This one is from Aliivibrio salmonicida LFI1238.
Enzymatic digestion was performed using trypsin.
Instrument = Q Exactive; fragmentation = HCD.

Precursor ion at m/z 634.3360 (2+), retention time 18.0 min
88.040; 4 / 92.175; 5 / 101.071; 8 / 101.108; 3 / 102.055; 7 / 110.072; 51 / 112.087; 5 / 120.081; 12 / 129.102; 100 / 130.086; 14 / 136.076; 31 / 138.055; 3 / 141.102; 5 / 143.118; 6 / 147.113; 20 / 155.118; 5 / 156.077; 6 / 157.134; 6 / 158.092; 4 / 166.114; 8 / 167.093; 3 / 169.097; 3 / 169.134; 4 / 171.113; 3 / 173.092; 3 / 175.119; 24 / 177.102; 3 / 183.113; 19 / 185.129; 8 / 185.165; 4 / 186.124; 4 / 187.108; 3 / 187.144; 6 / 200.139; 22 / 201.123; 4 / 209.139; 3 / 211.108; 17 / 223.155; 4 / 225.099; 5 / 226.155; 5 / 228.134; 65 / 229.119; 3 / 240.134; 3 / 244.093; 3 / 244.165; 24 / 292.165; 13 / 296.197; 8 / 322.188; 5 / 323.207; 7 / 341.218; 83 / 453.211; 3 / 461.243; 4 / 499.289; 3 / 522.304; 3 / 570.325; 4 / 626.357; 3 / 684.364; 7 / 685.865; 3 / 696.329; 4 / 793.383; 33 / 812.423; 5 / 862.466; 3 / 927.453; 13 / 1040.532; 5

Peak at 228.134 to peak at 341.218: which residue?
Spacing 113.084 -> leucine or isoleucine (L/I), residue mass 113.084.

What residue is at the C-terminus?
Residue: lysine (K).

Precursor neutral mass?
1266.657 Da, obtained as 2 × (m/z − 1.00728).

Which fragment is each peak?
147.113,y1 +K
244.165,y2 +P
499.289,y5 +GTP
570.325,y6 +A
684.364,y7 +N
812.423,y8 +Q
1040.532,y10 +ID
228.134,b2 +LN
341.218,b3 +I
927.453,b9
129.102,y1-H2O
130.086,y1-NH3
226.155,y2-H2O
211.108,b2-NH3
323.207,b3-H2O
200.139,a2
88.040,Imm-D
101.071,Imm-Q
101.108,Imm-K

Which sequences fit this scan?
LNIDQNAGTPPK
Estimated confidence: 0.99